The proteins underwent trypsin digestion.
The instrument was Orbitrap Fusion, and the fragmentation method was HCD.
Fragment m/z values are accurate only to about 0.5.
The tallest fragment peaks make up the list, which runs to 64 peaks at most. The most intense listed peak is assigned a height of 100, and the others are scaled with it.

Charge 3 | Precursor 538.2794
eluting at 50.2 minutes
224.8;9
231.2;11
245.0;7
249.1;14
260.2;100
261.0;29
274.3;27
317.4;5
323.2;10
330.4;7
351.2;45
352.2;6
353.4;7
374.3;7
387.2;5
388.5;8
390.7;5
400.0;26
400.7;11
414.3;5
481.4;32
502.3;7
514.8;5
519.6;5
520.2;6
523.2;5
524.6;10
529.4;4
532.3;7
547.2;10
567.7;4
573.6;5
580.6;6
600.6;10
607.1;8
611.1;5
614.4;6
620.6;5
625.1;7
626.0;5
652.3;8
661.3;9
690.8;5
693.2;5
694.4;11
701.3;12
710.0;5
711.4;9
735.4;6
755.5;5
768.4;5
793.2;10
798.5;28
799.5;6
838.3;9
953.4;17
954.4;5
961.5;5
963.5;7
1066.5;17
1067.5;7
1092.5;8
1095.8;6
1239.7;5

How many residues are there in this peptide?
Residue count: 14.

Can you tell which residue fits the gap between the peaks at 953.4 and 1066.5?
Gap of 113.1 observed, consistent with residue mass 113.1 for leucine or isoleucine (L/I).

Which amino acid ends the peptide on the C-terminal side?
That is lysine (K).

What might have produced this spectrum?
RGHPVIDADMFLNK, confident

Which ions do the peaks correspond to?
374.3 [y3]; 652.3 [y5]; 838.3 [y7]; 953.4 [y8]; 1066.5 [y9]; 351.2 [b3]; 224.8 [b4++]; 547.2 [b5]; 274.3 [b5++]; 388.5 [b7++]; 961.5 [b9]; 481.4 [b9++]; 1092.5 [b10]; 323.2 [a3]; 261.0 [y2 or y4++]; 352.2 [b3 13C]; 954.4 [y8 13C]; 1067.5 [y9 13C]